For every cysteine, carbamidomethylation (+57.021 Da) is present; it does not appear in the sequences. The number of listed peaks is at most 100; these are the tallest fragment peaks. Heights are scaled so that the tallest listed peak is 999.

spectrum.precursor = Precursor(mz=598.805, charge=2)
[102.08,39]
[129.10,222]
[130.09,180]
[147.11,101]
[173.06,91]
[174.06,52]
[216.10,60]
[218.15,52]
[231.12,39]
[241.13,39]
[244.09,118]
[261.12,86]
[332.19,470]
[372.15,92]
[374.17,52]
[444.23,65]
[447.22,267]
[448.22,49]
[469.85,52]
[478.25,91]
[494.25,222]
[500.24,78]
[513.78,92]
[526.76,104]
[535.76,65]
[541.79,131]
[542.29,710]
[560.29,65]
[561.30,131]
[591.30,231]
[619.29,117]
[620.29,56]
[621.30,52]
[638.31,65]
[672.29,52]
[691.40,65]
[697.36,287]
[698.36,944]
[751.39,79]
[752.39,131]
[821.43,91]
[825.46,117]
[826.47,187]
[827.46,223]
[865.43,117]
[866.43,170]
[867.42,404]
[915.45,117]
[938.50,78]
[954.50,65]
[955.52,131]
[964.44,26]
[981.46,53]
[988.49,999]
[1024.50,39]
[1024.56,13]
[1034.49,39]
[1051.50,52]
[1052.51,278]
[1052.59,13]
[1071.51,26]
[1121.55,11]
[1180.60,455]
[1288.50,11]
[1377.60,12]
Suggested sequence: DGAQKHIDGGAK
Probability: 99%
Share of listed intensity explained: 30% | Precursor neutral mass: 1195.595 Da | Residues whose order the peaks leave open: D1-G2, A11-K12
Assignments: 129.10 -> y1-H2O | 216.10 -> a3 | 218.15 -> y2 | 244.09 -> b3 | 332.19 -> y4 | 372.15 -> b4 | 447.22 -> y5 | 500.24 -> b5 | 542.29 -> y6-H2O | 560.29 -> y6 | 619.29 -> b6-H2O | 620.29 -> b6-NH3 | 697.36 -> y7 | 825.46 -> y8 | 865.43 -> b8 | 1024.56 -> y10

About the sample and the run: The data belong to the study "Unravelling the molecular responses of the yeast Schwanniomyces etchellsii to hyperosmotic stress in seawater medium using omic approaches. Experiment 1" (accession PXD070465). The proteins had been digested by trypsin. Measurements were performed with TripleTOF 6600+ as the instrument.